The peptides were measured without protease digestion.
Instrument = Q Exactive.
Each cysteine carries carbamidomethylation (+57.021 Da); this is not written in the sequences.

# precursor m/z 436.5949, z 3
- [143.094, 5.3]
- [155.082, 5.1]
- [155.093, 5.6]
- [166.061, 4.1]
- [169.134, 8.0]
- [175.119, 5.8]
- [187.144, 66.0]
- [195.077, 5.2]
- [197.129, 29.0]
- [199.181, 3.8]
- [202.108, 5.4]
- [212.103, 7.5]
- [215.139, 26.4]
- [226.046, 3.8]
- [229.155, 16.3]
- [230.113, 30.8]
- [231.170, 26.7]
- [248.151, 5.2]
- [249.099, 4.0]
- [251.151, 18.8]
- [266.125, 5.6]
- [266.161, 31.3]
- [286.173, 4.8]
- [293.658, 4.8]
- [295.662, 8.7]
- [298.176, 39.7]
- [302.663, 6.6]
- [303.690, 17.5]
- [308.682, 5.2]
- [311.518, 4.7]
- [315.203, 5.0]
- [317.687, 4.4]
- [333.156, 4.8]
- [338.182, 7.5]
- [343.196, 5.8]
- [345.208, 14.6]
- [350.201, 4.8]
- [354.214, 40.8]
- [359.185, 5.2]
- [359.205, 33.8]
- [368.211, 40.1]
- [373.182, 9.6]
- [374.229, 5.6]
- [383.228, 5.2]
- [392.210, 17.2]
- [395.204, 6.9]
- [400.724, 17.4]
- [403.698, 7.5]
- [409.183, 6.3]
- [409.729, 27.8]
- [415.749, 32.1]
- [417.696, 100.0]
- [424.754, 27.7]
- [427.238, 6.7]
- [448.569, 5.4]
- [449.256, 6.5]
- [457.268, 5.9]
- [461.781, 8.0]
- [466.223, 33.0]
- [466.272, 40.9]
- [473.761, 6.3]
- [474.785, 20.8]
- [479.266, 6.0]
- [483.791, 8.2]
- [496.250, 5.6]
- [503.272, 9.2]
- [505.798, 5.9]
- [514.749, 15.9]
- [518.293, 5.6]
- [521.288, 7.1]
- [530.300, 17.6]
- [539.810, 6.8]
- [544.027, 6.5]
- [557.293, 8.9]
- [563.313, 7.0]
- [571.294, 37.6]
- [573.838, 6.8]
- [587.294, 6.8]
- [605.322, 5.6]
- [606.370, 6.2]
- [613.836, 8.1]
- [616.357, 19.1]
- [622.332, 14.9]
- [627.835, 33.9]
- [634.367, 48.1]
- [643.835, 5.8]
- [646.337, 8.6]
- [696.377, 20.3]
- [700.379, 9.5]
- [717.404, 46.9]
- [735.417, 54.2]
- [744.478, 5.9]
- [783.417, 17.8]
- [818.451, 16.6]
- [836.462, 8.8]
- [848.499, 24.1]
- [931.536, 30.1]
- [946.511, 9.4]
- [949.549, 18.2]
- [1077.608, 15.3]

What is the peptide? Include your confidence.
1. HKGPTITLTQIV (confidence 99%)

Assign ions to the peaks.
202.11 = b4-NH3++, 231.17 = y2, 248.15 = b2-H2O, 266.16 = b2, 308.68 = b6-H2O++, 317.69 = b6++, 343.20 = int. LTQ, 359.21 = b7-H2O++, 368.21 = b7++, 415.75 = b8-H2O++, 424.75 = b8++, 466.27 = b9-H2O++, 503.27 = b5-H2O, 521.29 = b5, 530.30 = b10-H2O++, 606.37 = a6, 616.36 = b6-H2O, 634.37 = b6, 717.40 = b7-H2O, 735.42 = b7, 848.50 = b8, 931.54 = b9-H2O, 949.55 = b9, 1077.61 = b10

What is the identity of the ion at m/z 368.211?
The peak at m/z 368.211 is the ion b7++, which here means the first 7 residues (HKGPTIT), charge 2+.